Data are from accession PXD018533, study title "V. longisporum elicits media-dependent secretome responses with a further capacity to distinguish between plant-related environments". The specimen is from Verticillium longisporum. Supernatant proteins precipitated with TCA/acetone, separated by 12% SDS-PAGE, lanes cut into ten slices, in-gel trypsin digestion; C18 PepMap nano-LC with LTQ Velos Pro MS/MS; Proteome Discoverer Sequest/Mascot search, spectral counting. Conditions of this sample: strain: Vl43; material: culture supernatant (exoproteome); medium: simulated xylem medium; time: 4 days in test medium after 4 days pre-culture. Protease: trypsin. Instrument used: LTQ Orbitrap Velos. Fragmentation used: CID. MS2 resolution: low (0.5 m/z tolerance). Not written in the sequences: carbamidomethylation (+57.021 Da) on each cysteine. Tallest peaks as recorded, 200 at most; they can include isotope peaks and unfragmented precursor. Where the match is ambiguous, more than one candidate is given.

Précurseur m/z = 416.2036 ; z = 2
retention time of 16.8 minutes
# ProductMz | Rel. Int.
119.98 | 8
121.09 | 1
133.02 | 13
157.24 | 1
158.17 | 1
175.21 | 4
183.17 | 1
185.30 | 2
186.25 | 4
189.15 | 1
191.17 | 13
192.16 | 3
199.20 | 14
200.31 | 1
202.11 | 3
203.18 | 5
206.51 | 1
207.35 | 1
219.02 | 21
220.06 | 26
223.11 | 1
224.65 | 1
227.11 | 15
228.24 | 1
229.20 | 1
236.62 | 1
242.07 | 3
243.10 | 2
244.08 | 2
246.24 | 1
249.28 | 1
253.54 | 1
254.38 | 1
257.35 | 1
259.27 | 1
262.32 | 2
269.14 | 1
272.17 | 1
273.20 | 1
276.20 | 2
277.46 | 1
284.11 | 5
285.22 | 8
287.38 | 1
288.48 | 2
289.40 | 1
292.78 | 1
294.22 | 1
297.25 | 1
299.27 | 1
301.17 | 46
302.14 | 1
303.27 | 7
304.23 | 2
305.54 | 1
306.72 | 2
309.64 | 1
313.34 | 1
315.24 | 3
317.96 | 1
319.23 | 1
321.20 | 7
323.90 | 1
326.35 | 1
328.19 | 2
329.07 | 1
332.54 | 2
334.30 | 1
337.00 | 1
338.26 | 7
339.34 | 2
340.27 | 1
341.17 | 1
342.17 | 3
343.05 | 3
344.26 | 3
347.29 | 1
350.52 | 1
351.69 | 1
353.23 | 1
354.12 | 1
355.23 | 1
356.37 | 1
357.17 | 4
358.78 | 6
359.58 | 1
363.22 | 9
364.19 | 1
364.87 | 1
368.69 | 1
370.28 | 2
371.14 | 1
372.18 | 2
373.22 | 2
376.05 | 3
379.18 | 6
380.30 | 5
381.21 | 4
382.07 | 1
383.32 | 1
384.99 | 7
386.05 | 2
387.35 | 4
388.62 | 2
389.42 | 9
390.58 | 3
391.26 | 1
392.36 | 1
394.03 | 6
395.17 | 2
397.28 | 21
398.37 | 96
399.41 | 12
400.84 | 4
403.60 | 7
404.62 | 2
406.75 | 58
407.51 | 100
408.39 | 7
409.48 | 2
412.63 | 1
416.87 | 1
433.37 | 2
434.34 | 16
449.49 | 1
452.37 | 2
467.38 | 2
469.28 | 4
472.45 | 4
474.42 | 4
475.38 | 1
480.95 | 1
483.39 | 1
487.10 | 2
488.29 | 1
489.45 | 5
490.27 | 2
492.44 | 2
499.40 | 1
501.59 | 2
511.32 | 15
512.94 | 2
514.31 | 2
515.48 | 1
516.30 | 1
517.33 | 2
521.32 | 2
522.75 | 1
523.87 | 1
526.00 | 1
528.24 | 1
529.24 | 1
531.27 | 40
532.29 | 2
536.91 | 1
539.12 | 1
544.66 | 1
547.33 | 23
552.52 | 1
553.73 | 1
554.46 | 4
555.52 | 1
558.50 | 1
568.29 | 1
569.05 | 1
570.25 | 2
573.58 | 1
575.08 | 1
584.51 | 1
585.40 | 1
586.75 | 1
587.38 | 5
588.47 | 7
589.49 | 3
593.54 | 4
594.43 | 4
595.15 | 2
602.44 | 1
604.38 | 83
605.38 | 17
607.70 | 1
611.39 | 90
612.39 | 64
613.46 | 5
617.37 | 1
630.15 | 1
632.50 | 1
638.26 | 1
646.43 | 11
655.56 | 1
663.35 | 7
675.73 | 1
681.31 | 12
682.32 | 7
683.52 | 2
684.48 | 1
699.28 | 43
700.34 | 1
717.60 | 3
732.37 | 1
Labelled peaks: y1 +N 133.02, y2 +S 220.06, y3 +T 321.20, y4 +L 434.34, y5 +P 531.27, b2 +YH 301.17, b3 +P 398.37, b4 +L 511.32, b6 +TS 699.28, y2-H2O 202.11, b6-H2O 681.31, parent-H2O++ 407.51, b3 isotope 399.41, y5 isotope 532.29, b6 isotope 700.34
Putative peptide: YHPLTSN (98%)
Precursor mass error: +0.5 ppm; Share of listed intensity explained: 35%; Cleavages seen: 5 of 6; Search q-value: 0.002; Observed mass: 830.393 Da; Specificity: one end was not made by the enzyme; Order not fixed by the main ion series: Y1-H2